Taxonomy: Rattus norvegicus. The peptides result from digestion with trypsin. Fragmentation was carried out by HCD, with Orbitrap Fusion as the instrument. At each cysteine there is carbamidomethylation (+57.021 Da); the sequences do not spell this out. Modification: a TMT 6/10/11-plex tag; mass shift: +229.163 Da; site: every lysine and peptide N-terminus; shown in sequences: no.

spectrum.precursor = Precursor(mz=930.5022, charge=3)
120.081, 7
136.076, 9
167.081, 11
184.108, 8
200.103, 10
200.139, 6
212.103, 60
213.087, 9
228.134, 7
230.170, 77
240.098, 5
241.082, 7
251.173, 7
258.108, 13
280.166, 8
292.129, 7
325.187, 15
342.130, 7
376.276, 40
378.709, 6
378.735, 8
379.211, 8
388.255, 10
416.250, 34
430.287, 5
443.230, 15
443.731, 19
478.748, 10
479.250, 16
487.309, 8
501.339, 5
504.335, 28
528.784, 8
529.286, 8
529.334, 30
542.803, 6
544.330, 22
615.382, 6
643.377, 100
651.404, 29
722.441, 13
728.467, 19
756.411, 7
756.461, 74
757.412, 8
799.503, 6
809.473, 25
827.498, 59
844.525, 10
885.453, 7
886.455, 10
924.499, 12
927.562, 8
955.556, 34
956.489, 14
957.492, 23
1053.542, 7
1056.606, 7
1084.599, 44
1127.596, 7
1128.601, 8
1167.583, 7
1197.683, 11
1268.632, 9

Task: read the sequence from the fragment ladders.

Converting the precursor at m/z 930.5022 (3+) to neutral mass gives 2788.485 Da.

y ladder (C-terminus first), start = water + proton (19.018):
y1 376.276: +357.258 = K(+229.16)
y2 504.335: +128.059 = Q
y3 651.404: +147.069 = F
y4 722.441: +71.037 = A
y5 809.473: +87.032 = S
y6 924.499: +115.026 = D
y7 1053.542: +129.043 = E
y8 1167.583: +114.041 = N
y9 1268.632: +101.049 = T
Subtracting the last y ion from MH+: 1520.86 = a gap that this step does not resolve

From the N-terminus, the b series, with one proton (1.007) as its origin:
b1 416.250: +415.243 = W with the terminal +229.16
b2 529.334: +113.084 = L/I
b3 643.377: +114.043 = N
b4 756.461: +113.084 = L/I
b5 827.498: +71.037 = A
b6 955.556: +128.058 = Q
b7 1084.599: +129.043 = E
b8 1197.683: +113.084 = L/I

b 1197.683 plus y 1268.632 differs from the neutral mass plus two protons by 324.18 = a gap that this step does not resolve

Together the steps give WLNLAQEL<324.18>TNEDSAFQK, with each open stretch written as its mass. L stands for leucine or isoleucine, which have the same mass.

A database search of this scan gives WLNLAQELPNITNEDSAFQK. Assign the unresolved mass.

The gap of 324.18 is PNI, calculated 324.180.
Whole peptide: calculated 2788.480 Da, measured 2788.485.

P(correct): 99%
Peak annotations: 643.377 = b3 | 230.170 = whole tag | 756.461 = b4 | 212.103 = int. PN | 827.498 = b5 | 1084.599 = b7 | 376.276 = y1 | 955.556 = b6 | 416.250 = b1 | 529.334 = b2 | 651.404 = y3 | 504.335 = y2 | 809.473 = y5 | 728.467 = a4 | 325.187 = int. LPN | 722.441 = y4 | 258.108 = int. QE | 924.499 = y6 | 1197.683 = b8 | 200.103 = int. AQ | 388.255 = a1 | 1268.632 = y9 | 927.562 = a6 | 184.108 = int. PN-CO | 487.309 = y2-NH3 | 1167.583 = y8 | 228.134 = int. LN | 1053.542 = y7 | 120.081 = Imm-F | 1056.606 = a7 | 615.382 = a3 | 799.503 = a5 | 200.139 = int. LN-CO | 240.098 = int. QE-H2O | 501.339 = a2